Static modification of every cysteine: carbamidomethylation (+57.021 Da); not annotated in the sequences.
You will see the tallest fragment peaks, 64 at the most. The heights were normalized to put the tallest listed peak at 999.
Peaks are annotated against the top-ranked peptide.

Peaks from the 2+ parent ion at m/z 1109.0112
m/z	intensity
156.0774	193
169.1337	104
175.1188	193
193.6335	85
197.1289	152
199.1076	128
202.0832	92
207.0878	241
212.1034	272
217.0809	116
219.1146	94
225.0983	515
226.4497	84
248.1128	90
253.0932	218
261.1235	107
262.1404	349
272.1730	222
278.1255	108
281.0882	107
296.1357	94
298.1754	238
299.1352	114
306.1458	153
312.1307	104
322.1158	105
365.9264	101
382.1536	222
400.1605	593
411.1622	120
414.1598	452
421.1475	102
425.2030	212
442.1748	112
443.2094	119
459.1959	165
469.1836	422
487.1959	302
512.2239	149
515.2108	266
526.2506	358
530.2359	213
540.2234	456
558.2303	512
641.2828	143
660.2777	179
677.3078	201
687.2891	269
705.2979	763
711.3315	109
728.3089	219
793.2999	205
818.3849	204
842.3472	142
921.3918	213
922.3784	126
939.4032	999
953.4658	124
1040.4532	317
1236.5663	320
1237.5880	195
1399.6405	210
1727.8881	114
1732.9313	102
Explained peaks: 262.1404 y2, 425.2030 y3, 526.2506 y4, 641.2828 y5, 728.3089 y6, 842.3472 y7, 939.4032 y8, 1040.4532 y9, 1236.5663 y11, 1399.6405 y12, 400.1605 b3, 487.1959 b4, 558.2303 b5, 705.2979 b6, 818.3849 b7, 921.3918 y8-18, 922.3784 y8-17, 512.2239 y9-17^2+, 382.1536 b3-18, 469.1836 b4-18, 540.2234 b5-18, 687.2891 b6-18, 459.1959 a4, 530.2359 a5, 677.3078 a6, 169.1337 int. PV-28, 197.1289 int. PV, 199.1076 int. TP, 202.0832 int. NS, 207.0878 int. HS-18, 212.1034 int. PN, 217.0809 int. DT, 219.1146 int. AF, 225.0983 int. HS, 253.0932 int. DH, 261.1235 int. YP, 278.1255 int. HSA-18, 296.1357 int. HSA, 298.1754 int. PVT, 299.1352 int. PNS, 306.1458 int. SAF, 411.1622 int. DHSA, 414.1598 int. PNSD, 515.2108 int. PNSDT
Top hit: FDHSAFIYPVTPNSDTYDK
Confidence: very strong, 99%
Modifications: none | Elemental formula: C102H141N23O33 | Theoretical neutral mass: 2216.0062 Da | Bond coverage: 14 of 18 | Precursor neutral mass: 2216.008 Da | Order not shown by the fragments: F1-H3, P9-V10, D18-K19

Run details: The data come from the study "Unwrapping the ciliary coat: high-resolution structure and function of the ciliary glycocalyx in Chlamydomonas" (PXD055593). Sample species: Chlamydomonas reinhardtii. Experimental condition: strain: M32; genotype: wild type; material: isolated cilia. Enzymatic digestion was performed using trypsin. Data were collected with HCD fragmentation on Q Exactive HF.